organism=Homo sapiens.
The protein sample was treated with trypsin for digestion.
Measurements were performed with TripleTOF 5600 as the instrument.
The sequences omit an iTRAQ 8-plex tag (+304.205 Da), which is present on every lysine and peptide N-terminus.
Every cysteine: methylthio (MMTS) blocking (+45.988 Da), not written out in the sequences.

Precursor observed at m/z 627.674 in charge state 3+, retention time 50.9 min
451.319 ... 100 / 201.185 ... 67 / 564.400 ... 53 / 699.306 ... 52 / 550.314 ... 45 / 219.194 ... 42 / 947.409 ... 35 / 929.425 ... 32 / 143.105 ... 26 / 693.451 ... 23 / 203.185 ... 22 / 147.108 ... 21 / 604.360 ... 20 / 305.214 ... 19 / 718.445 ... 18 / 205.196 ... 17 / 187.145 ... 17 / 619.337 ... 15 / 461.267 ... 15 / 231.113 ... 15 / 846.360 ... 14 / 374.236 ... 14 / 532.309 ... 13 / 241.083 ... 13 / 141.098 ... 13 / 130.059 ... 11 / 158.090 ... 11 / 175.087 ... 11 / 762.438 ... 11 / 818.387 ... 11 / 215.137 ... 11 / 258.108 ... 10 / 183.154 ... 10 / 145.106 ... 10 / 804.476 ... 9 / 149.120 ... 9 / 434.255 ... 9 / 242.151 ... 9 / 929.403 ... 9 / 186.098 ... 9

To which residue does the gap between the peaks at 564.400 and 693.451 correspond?
They sit 129.051 apart, and that matches glutamate (E) (residue mass 129.043).

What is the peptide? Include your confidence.
1) SSACFTLQELK (prob. 99%)

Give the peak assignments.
{"y1": 451.319, "y2": 564.400, "b4": 699.306, "b3": 550.314, "b6": 947.409, "b6-18": 929.425, "y3": 693.451, "tag ion": 305.214, "internal TL-28": 187.145, "b2-18": 461.267, "b3-18": 532.309, "internal TL": 215.137, "internal QE": 258.108, "y4-17": 804.476, "internal LQ": 242.151}

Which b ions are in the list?
b3, b4 and b6.